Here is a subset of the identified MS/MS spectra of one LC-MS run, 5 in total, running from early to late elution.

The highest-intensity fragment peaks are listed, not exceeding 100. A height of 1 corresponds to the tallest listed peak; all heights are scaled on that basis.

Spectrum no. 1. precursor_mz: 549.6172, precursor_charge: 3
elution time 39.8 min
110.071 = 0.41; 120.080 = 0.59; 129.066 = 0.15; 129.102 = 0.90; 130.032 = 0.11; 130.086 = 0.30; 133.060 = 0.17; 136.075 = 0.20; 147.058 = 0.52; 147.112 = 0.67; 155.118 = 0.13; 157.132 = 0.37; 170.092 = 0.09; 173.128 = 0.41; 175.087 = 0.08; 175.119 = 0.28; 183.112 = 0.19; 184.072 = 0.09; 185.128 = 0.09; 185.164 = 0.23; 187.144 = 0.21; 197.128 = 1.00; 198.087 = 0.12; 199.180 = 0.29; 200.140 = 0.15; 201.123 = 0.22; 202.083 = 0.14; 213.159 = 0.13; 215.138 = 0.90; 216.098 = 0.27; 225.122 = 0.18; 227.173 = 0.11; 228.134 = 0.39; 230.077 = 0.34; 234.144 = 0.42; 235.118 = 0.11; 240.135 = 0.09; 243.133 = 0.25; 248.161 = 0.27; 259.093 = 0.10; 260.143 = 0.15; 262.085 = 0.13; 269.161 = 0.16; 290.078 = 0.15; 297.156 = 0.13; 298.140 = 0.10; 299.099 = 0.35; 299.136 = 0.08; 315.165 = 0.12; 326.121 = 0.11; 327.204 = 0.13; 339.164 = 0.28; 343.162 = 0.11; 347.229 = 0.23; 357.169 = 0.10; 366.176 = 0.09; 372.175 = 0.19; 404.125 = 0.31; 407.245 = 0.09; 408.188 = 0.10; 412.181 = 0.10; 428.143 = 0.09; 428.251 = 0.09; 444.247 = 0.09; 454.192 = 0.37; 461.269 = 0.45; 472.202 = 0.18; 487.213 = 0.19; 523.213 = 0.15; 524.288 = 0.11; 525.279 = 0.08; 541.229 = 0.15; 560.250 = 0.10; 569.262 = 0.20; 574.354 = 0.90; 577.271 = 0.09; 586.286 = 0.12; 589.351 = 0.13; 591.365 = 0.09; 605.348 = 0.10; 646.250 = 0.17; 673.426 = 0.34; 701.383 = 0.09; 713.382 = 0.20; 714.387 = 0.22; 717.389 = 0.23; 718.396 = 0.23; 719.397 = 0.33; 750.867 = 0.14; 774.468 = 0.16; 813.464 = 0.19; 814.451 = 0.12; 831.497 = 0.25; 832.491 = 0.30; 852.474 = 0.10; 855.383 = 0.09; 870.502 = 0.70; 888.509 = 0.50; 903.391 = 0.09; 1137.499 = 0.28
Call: EINDC[+71.0371]IGGTVLNISK (0.90)
Protein match: Ribosomal L1 domain-containing protein 1 (RSL1D1, O76021); Taxon: Homo sapiens
Annotated peaks: 129.102 = y1-H2O, 130.086 = y1-NH3, 147.112 = y1, 198.087 = int GGT-H2O, 215.138 = a2, 216.098 = int GGT, 225.122 = b2-H2O, 228.134 = int IGG, 234.144 = y2, 243.133 = b2, 297.156 = int NIS-H2O, 315.165 = int NIS, 327.204 = int VLN, 339.164 = b3-H2O, 343.162 = int IND, 347.229 = y3, 404.125 = int NDC[+71.0371], 407.245 = y8-H2O^2, 428.251 = int TVLN, 444.247 = y4-NH3, 454.192 = b4-H2O, 461.269 = y4, 472.202 = b4, 574.354 = y5, 646.250 = b5, 673.426 = y6, 774.468 = y7, 814.451 = y8-NH3, 831.497 = y8, 870.502 = y9-H2O, 888.509 = y9

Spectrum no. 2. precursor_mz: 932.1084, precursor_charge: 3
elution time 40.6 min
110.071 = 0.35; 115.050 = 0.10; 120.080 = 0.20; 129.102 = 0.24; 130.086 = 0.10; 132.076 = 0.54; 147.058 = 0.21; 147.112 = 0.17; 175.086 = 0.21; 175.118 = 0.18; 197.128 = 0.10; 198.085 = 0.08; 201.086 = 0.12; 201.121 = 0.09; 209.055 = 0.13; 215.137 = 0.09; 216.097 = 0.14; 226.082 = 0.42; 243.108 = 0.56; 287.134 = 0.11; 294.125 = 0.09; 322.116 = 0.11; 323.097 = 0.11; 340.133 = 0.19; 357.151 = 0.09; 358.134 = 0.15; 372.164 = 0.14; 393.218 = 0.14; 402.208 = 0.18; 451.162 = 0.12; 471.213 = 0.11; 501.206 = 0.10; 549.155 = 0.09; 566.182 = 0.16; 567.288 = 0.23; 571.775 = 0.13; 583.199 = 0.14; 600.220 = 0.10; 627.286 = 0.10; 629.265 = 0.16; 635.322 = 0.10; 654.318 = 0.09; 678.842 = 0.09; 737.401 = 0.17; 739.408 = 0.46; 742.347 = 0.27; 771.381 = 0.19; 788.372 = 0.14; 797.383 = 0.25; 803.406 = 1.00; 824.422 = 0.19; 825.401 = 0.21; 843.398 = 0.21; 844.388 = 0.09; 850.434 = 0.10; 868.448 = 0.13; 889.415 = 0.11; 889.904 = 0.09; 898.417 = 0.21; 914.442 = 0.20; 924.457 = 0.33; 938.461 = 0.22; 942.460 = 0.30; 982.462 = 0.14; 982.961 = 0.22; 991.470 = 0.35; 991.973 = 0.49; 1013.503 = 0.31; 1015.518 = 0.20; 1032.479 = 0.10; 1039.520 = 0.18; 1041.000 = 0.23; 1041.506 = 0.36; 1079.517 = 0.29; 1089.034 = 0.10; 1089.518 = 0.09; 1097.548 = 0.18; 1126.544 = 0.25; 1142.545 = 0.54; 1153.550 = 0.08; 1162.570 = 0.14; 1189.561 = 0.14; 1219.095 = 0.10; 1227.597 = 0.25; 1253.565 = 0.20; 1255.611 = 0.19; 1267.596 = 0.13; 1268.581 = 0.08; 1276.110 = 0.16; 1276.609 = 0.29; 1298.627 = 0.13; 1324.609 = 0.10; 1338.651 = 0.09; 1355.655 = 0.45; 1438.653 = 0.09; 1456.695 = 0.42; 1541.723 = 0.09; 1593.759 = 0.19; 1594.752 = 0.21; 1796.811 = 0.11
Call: AYHEQLTVAEITNAC[+71.0371]FEPANQM[+15.9949]VK (0.90)
Protein match: Tubulin alpha-1C chain (TUBA1C, Q9BQE3); Taxon: Homo sapiens
Annotated peaks: 110.071 = imm(H), 120.080 = imm(F), 129.102 = y1-H2O, 130.086 = y1-NH3, 147.112 = y1, 287.134 = int TNA, 372.164 = b3, 393.218 = y3, 402.208 = y7^2, 451.162 = int C[+71.0371]FE, 501.206 = b4, 571.775 = b10^2, 627.286 = y10^2, 629.265 = b5, 635.322 = y5, 678.842 = b12^2, 739.408 = y7-CH4SO, 742.347 = b6, 771.381 = b14^2, 803.406 = y7, 825.401 = b7-H2O, 843.398 = b7, 868.448 = y8-CH4SO, 914.442 = y8-H2O, 924.457 = b8-H2O, 942.460 = b8, 1013.503 = b9, 1015.518 = y9-CH4SO, 1079.517 = y9, 1142.545 = b10, 1189.561 = y10-CH4SO, 1253.565 = y10, 1255.611 = b11, 1324.609 = y11, 1338.651 = b12-H2O, 1438.653 = y12

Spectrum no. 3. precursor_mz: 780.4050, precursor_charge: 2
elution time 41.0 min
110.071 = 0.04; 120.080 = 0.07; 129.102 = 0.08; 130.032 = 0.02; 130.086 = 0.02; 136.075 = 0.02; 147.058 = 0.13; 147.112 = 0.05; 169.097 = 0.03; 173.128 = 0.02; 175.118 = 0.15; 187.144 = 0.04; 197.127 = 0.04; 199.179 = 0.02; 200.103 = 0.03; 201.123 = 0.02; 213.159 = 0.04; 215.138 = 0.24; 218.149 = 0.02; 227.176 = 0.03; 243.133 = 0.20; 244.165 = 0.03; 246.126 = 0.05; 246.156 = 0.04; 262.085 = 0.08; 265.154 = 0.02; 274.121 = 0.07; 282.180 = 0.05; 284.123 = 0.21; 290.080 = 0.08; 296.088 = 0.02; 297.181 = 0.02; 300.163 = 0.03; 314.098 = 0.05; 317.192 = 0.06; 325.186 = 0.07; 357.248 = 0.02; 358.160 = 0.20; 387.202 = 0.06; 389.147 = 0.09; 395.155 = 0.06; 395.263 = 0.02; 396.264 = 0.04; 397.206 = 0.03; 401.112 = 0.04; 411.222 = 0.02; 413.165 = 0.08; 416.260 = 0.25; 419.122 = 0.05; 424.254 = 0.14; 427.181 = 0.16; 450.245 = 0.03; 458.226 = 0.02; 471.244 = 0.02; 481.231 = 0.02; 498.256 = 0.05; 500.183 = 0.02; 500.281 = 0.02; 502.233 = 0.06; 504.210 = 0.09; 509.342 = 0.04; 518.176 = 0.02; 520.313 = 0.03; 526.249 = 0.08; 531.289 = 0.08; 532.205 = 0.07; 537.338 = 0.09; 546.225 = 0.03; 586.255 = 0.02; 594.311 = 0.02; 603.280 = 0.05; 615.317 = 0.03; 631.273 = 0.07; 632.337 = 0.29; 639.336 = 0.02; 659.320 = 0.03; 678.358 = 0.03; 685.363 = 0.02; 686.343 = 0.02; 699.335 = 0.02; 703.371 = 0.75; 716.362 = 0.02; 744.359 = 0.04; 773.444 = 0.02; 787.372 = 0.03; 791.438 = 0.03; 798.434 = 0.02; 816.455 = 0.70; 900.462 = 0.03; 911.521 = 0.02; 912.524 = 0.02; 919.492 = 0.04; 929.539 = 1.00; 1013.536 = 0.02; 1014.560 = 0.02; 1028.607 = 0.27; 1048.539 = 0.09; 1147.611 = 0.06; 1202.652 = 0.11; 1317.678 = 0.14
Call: LEDC[+71.0371]VLLATDVAAR (0.90)
Protein match: ATP-dependent RNA helicase DDX24 (DDX24, Q9GZR7); Taxon: Homo sapiens
Annotated peaks: 175.118 = y1, 199.179 = int LL-CO, 213.159 = int VL, 215.138 = a2, 227.176 = int LL, 243.133 = b2, 246.126 = int C[+71.0371]V-CO, 246.156 = y2, 262.085 = int DC[+71.0371]-CO, 274.121 = int C[+71.0371]V, 290.080 = int DC[+71.0371], 300.163 = y3-NH3, 317.192 = y3, 358.160 = b3, 387.202 = int C[+71.0371]VL, 389.147 = int DC[+71.0371]V, 401.112 = int EDC[+71.0371]-H2O, 416.260 = y4, 419.122 = int EDC[+71.0371], 502.233 = int DC[+71.0371]VL, 504.210 = a4, 531.289 = y5, 532.205 = b4, 603.280 = a5, 631.273 = b5, 632.337 = y6, 685.363 = y7-H2O, 686.343 = y7-NH3, 703.371 = y7, 716.362 = a6, 744.359 = b6, 816.455 = y8, 911.521 = y9-H2O, 912.524 = y9-H2O M+1, 929.539 = y9, 1028.607 = y10, 1202.652 = y11, 1317.678 = y12

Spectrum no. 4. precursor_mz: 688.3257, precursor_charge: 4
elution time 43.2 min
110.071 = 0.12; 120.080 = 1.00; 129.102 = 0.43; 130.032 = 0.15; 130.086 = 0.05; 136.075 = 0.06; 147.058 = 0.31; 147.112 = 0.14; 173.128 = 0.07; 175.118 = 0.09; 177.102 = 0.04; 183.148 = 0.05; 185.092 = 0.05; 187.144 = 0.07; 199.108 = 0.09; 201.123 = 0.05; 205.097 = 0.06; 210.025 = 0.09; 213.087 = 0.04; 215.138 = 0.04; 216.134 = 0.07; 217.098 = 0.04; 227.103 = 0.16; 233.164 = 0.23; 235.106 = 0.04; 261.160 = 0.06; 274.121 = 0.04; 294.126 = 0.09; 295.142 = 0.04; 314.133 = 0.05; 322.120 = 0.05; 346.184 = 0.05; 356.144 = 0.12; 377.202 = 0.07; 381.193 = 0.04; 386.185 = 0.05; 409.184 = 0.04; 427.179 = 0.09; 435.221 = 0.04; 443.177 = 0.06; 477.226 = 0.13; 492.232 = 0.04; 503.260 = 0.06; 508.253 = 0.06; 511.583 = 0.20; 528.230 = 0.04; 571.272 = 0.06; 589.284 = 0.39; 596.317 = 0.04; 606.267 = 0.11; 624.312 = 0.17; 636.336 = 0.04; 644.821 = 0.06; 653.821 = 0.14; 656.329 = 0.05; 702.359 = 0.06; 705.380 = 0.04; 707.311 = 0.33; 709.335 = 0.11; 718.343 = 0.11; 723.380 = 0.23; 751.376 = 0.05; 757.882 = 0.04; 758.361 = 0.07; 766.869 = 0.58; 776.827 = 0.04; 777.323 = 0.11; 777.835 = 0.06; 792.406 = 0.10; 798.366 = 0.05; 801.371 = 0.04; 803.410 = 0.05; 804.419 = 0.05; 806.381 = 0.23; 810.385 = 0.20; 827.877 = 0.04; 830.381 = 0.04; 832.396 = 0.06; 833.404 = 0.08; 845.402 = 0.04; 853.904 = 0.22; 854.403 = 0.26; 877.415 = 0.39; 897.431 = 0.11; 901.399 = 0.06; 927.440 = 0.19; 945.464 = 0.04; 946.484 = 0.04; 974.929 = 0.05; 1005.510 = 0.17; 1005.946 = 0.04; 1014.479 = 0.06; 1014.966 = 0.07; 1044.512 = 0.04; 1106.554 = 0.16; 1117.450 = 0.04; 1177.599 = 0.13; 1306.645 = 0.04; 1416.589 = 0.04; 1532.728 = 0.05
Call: SKGFGFVC[+71.0371]FSSPEEATKAVTEMNGR (0.90)
Annotated peaks: 120.080 = imm(F), 173.128 = int VT-CO, 175.118 = y1, 177.102 = int GF-CO, 185.092 = int SP, 199.108 = b2-NH3, 201.123 = int VT, 205.097 = int GF, 216.134 = b2, 217.098 = int FS-H2O, 227.103 = int PE, 235.106 = int FS, 274.121 = int VC[+71.0371], 294.126 = int C[+71.0371]F-CO, 314.133 = int SPE, 322.120 = int C[+71.0371]F, 346.184 = y3, 356.144 = int PEE, 409.184 = int GFGF, 427.179 = int PEEA, 443.177 = int SPEE, 477.226 = y4, 503.260 = y9^2, 511.583 = y14^3, 528.230 = int PEEAT, 596.317 = a6, 606.267 = y5, 624.312 = b6, 644.821 = y12-H2O^2, 653.821 = y12^2, 705.380 = b7-H2O, 707.311 = y6, 709.335 = y13-H2O^2, 718.343 = y13^2, 723.380 = b7, 758.361 = y14-NH3^2, 766.869 = y14^2, 801.371 = y15-H2O^2, 806.381 = y7, 810.385 = y15^2, 845.402 = y16-NH3^2, 853.904 = y16^2, 854.403 = y16^2 M+1, 877.415 = y8, 897.431 = b8, 927.440 = y17^2, 1005.510 = y9, 1005.946 = y18-NH3^2, 1044.512 = b9, 1106.554 = y10, 1177.599 = y11, 1306.645 = y12, 1532.728 = y14

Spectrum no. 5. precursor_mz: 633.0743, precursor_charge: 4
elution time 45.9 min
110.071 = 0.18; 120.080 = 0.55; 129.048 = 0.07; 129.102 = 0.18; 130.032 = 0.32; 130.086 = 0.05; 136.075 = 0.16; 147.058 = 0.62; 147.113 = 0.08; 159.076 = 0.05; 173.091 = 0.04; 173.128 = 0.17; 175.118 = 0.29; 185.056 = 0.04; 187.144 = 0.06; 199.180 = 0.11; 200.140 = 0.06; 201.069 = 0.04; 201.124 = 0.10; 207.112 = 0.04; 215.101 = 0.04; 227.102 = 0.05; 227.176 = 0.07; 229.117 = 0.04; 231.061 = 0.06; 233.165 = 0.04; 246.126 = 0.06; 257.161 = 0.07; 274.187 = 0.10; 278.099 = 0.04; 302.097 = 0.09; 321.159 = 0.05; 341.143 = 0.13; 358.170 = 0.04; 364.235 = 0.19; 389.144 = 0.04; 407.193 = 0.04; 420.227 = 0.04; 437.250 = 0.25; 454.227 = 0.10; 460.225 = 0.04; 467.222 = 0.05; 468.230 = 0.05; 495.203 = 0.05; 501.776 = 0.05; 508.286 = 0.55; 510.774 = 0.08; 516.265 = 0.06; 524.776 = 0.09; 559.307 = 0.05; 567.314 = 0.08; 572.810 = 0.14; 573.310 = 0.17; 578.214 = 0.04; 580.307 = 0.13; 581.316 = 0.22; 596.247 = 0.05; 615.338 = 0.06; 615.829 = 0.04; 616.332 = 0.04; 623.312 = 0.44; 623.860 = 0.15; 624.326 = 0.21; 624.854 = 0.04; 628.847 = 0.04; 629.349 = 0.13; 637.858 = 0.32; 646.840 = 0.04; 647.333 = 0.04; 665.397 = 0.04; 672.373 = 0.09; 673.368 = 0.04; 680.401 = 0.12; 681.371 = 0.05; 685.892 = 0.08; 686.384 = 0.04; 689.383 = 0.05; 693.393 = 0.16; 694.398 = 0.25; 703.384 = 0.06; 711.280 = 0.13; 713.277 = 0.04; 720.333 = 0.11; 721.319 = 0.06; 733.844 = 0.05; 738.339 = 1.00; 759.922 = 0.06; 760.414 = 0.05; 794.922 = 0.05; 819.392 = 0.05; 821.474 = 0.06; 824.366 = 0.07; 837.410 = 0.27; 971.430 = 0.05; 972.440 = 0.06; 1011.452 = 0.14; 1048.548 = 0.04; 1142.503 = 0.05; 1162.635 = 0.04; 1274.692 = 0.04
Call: IIHTDIKPENILMC[+71.0371]VDDAYVR (0.90)
Protein match: SRSF protein kinase 2 (SRPK2, P78362); Taxon: Homo sapiens
Annotated peaks: 110.071 = imm(H), 136.075 = imm(Y), 175.118 = y1, 199.180 = a2, 201.124 = int DI-CO, 215.101 = int VD, 227.102 = int PE, 227.176 = b2, 229.117 = int DI, 231.061 = int DD, 257.161 = y2-NH3, 274.187 = y2, 302.097 = int DDA, 341.143 = int PEN, 364.235 = b3, 420.227 = y3-NH3, 437.250 = y3, 454.227 = int PENI, 467.222 = int IHTD, 508.286 = y4, 567.314 = int PENIL, 572.810 = b10-NH3^2, 573.310 = b10-NH3^2 M+1, 580.307 = b5, 581.316 = b10^2, 623.312 = y5, 628.847 = b11-H2O^2, 629.349 = b11-NH3^2, 637.858 = b11^2, 665.397 = a6, 685.892 = b12-NH3^2, 693.393 = b6, 694.398 = b12^2, 720.333 = y6-H2O, 721.319 = y6-NH3, 738.339 = y6, 759.922 = b13^2, 819.392 = y7-H2O, 821.474 = b7, 837.410 = y7, 1011.452 = y8, 1142.503 = y9, 1274.692 = b11

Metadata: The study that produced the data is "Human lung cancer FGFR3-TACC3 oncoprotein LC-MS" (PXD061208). The analysed material came from Homo sapiens. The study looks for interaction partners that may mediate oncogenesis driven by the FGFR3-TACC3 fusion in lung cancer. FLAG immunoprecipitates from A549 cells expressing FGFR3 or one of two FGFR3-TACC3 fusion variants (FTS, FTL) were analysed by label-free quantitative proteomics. Conditions of this sample: strain: A549; material: cell lysate immunoprecipitate; genotype: FGFR3 overexpression; extract: anti-FLAG immunoprecipitation. Cleavage enzyme: trypsin. Fragmentation was carried out by HCD, with Orbitrap Exploris 480 as the instrument.